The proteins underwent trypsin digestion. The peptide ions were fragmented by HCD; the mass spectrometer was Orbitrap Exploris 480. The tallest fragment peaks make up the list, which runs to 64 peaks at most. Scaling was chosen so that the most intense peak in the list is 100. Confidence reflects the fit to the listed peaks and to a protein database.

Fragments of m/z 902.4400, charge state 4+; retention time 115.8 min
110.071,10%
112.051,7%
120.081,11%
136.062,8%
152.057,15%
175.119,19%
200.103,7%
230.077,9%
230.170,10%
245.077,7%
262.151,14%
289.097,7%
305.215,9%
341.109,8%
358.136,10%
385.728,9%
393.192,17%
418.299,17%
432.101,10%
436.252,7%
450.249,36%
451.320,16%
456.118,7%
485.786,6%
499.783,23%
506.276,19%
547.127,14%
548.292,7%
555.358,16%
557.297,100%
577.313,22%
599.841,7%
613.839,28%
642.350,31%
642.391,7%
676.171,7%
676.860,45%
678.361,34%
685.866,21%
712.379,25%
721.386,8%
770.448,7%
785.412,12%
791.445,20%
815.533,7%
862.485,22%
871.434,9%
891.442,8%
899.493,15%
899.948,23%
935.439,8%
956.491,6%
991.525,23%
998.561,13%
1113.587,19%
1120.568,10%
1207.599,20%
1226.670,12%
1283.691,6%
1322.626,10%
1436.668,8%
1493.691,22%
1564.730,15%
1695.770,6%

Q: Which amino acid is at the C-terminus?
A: That is arginine (R).

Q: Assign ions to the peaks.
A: 175.119: y1 | 262.151: y2 | 393.192: y3 | 506.276: y4 | 577.313: y5 | 678.361: y6 | 791.445: y7 | 862.485: y8 | 991.525: y9 | 1120.568: y10 | 1207.599: y11 | 1322.626: y12 | 1436.668: y13 | 1493.691: y14 | 1564.730: y15 | 1695.770: y16 | 418.299: b1 | 555.358: b2 | 642.391: b3 | 770.448: b4 | 385.728: b4^2 | 899.493: b5 | 450.249: b5^2 | 998.561: b6 | 499.783: b6^2 | 1113.587: b7 | 557.297: b7^2 | 1226.670: b8 | 613.839: b8^2 | 1283.691: b9 | 642.350: b9^2 | 685.866: b10^2 | 721.386: b11^2 | 785.412: b12^2 | 871.434: b14^2 | 899.948: b15^2 | 956.491: b16^2 | 548.292: b7-18^2 | 676.860: b10-18^2 | 712.379: b11-18^2 | 891.442: b15-17^2 | 200.103: internal AQ | 230.077: internal ND | 358.136: internal QGDG | 110.071: imm. H | 305.215: tag ion

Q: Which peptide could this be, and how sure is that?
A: [TMTpro]-LHSQEVDLGSAQGDGLMAGNDSEEALTALMSR
Conf.: 0.99